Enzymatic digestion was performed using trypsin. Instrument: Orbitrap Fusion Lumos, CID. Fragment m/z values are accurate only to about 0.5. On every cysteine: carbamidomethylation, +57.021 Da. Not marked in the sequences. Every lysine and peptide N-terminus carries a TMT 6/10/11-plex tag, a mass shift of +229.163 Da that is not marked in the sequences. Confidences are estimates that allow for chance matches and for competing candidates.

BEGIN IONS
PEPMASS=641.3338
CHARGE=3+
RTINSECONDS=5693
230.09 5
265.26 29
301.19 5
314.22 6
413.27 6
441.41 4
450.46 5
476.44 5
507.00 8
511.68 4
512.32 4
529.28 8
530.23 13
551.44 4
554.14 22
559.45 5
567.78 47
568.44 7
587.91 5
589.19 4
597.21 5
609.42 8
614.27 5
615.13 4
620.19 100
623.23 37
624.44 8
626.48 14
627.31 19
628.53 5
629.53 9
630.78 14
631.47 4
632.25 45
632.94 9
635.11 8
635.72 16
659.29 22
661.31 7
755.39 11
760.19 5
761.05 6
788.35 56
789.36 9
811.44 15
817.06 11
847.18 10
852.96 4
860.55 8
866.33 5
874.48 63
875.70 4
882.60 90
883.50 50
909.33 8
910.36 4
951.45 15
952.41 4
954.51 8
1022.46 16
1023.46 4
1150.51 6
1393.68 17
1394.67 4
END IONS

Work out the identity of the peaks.
265.26  y4++
301.19  b1
314.22  y2-NH3
413.27  y3-NH3
476.44  b7++
511.68  b8++
529.28  y4
530.23  b4
567.78  y9++
627.31  y5-NH3
630.78  b10-H2O++
632.25  y10++
659.29  b5
755.39  y6-NH3
761.05  y13++
788.35  b6
789.36  b6 isotope
811.44  y14++
874.48  b14++
951.45  b7
952.41  b7 isotope
954.51  y8-NH3
1022.46  b8
1023.46  b8 isotope
1150.51  b9
1393.68  b11
1394.67  b11 isotope

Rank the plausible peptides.
ATGAEEYAQQDVVRR (99%)

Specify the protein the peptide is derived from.
2',3'-cyclic-nucleotide 3'-phosphodiesterase (Cnp, P13233), residues 261 to 275.

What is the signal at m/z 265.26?
At m/z 265.26 the ion is y4++, which denotes the last 4 residues (VVRR), charge 2+.

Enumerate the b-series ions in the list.
b1, b4, b5, b6, b7, b8, b9, b11 and b14.

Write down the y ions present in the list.
y4, y9, y10, y13 and y14.